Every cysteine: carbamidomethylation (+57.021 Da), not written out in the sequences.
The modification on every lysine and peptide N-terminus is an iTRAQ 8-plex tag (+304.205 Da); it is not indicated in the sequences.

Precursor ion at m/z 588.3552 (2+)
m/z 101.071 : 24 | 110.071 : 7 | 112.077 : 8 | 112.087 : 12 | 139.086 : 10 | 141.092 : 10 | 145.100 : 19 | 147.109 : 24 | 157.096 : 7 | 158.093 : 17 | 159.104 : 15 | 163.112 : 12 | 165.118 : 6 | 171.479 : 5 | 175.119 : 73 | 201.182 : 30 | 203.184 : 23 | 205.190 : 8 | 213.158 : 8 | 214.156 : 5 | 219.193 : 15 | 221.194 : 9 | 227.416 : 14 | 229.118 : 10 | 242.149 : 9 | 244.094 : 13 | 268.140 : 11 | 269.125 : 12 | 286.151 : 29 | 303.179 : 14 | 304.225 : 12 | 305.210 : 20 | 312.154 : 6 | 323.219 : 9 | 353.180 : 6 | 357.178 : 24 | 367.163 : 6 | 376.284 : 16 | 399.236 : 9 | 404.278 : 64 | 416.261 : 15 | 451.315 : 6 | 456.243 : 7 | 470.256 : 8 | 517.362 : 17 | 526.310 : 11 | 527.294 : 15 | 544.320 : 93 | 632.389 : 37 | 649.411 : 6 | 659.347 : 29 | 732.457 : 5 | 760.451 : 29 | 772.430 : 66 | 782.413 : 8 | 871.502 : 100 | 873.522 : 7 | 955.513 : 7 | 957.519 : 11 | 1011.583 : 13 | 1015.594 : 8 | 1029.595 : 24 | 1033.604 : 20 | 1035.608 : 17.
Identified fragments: {"175.119": "y_1", "303.179": "y_2", "416.261": "y_3", "544.320": "y_4", "659.347": "y_5", "772.430": "y_6", "404.278": "b_1", "517.362": "b_2", "632.389": "b_3", "760.451": "b_4", "873.522": "b_5", "158.093": "y_1-NH3", "286.151": "y_2-NH3", "399.236": "y_3-NH3", "526.310": "y_4-H2O", "527.294": "y_4-NH3", "376.284": "a_1", "732.457": "a_4", "214.156": "QL-CO internal", "229.118": "LD internal", "242.149": "QL internal", "244.094": "DQ internal", "357.178": "LDQ internal", "101.071": "imm(Q)", "112.087": "imm(R-NH3)", "305.210": "tag ion"}
Best match: VLDQLQR
Certainty: very strong
Modifications: only the fixed ones; Molecular formula: C44[13C]7H90N15[15N]O15; Calculated monoisotopic mass: 1174.6977 Da; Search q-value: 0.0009; Neutral mass: 1174.696 Da

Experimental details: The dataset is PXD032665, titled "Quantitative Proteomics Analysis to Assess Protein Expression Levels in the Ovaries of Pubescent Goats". Species of origin: Capra hircus. Sample conditions: strain: Anhui white goat; material: ovary; itraq mix: prepubertal and pubertal ovaries. Proteolysis: trypsin. Run on Q Exactive HF.